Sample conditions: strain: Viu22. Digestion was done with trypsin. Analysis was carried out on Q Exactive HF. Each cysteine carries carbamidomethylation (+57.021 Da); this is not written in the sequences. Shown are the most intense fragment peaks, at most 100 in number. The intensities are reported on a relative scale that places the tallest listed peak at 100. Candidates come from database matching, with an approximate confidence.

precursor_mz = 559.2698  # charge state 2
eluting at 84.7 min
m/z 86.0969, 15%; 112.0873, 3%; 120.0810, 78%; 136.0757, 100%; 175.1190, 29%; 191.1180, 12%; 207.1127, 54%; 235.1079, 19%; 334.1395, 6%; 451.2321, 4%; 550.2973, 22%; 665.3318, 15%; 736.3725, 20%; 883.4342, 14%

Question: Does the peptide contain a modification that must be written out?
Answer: The answer is no.

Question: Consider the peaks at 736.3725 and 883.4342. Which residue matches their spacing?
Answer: Observed difference: 147.0617. Matching residue: phenylalanine (F). Residue mass: 147.0684.

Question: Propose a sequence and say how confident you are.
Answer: AYFADVFER
Est. probability: 99%
Competing matches: nothing close

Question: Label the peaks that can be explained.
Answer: 112.0873 is imm R-NH3, 120.0810 is imm F, 136.0757 is imm Y, 175.1190 is y1, 207.1127 is a2, 235.1079 is b2, 334.1395 is int(FAD), 451.2321 is y3, 550.2973 is y4, 665.3318 is y5, 736.3725 is y6, 883.4342 is y7

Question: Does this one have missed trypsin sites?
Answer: Zero missed sites.

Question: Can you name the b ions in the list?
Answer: b2.

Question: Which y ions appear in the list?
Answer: y1, y3, y4, y5, y6 and y7.

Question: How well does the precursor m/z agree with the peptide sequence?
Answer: With a calculated m/z of 559.2693, the error comes to +0.9 ppm.